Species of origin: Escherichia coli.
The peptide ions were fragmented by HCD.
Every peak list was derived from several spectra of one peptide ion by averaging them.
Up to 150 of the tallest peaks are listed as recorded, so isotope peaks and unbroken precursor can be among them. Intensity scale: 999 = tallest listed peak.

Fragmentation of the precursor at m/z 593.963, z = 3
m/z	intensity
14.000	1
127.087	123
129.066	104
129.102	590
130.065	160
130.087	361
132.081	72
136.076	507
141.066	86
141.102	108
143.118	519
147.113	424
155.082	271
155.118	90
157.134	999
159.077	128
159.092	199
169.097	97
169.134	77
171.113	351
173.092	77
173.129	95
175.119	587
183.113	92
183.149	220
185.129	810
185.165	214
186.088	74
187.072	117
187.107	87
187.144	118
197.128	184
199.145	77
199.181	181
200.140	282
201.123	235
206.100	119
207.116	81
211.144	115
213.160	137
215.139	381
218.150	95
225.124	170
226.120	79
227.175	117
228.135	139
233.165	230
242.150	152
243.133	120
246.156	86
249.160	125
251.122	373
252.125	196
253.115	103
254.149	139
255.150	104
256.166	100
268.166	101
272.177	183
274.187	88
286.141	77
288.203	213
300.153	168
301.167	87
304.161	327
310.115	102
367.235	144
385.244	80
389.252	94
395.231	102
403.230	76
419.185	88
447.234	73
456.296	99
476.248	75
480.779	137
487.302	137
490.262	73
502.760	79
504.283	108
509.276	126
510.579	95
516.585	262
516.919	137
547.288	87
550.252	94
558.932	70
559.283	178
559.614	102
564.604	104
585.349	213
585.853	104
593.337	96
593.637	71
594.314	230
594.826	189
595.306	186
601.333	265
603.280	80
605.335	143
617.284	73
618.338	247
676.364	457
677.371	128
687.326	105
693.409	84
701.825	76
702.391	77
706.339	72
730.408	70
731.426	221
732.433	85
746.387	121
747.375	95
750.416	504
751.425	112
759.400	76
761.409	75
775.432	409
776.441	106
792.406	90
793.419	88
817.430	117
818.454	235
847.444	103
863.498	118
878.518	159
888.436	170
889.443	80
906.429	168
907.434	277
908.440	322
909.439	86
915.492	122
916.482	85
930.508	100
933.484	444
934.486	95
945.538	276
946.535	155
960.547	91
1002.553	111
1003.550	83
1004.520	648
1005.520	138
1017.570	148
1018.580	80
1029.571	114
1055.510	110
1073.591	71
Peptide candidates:
1) NIYIDDSSGLTPTEVR, probability 90%
Chemical formula: C76H122N20O29 | Monoisotopic mass: 1778.8687 Da | Matched intensity: 8% | Species: Escherichia coli | Order not shown by the fragments: N1-I2, Y3-I4, D5-T11, P12-T13
Peak assignments:
Y immonium	136.076
y1	175.119
a2	200.140
b2	228.135
y2	274.187
y5^2	301.167
y3	403.230
b4	504.283
y5	601.333